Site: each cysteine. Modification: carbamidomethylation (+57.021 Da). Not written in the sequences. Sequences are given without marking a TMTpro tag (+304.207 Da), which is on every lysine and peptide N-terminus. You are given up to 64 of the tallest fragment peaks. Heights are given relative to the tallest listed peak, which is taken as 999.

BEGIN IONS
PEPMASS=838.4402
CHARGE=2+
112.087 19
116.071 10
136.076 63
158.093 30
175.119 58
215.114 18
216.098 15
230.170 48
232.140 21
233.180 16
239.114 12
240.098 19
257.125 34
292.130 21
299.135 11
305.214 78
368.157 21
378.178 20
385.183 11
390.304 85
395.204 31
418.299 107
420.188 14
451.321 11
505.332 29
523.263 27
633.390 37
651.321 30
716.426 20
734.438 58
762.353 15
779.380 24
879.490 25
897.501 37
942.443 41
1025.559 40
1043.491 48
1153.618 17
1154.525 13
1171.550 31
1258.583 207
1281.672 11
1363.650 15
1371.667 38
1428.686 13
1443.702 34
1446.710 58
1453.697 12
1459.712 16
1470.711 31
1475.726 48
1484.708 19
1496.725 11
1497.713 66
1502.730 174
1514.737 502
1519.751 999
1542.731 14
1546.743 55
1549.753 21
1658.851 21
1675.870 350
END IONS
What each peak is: imm. R-NH3 = 112.087 | imm. Y = 136.076 | y1-NH3+ = 158.093 | y1+ = 175.119 | y2-NH3+ = 215.114 | y2+ = 232.140 | whole tag = 305.214 | y3-NH3+ = 378.178 | QQQ internal = 385.183 | a1+ = 390.304 | y3+ = 395.204 | b1+ = 418.299 | YQQ internal = 420.188 | b2+ = 505.332 | y4+ = 523.263 | b3+ = 633.390 | y5+ = 651.321 | b4-H2O+ = 716.426 | b4+ = 734.438 | y6-NH3+ = 762.353 | y6+ = 779.380 | b5-H2O+ = 879.490 | b5+ = 897.501 | y7+ = 942.443 | b6+ = 1025.559 | y8+ = 1043.491 | b7+ = 1153.618 | y9-NH3+ = 1154.525 | y9+ = 1171.550 | y10+ = 1258.583 | b8+ = 1281.672 | precursor+ = 1675.870
Suggested sequence: ISQTYQQQYGR
P(correct): 0.99
Next best: -
Elemental formula: C67[13C]7H115N19[15N]2O23
Intensity explained: 41%
Bond coverage: 10 of 10
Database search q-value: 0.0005
Protein: Annexin A4 (ANXA4, P09525)
Taxon: Homo sapiens
Observed mass: 1674.866 Da
Order not shown by the fragments: none

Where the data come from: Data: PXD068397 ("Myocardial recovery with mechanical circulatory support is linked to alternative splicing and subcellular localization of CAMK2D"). Sampled organism(s): Homo sapiens. Proteins were digested with trypsin. Data acquired on Q Exactive HF-X. Where isotope peaks gave a fragment's charge, it was converted to its singly charged m/z.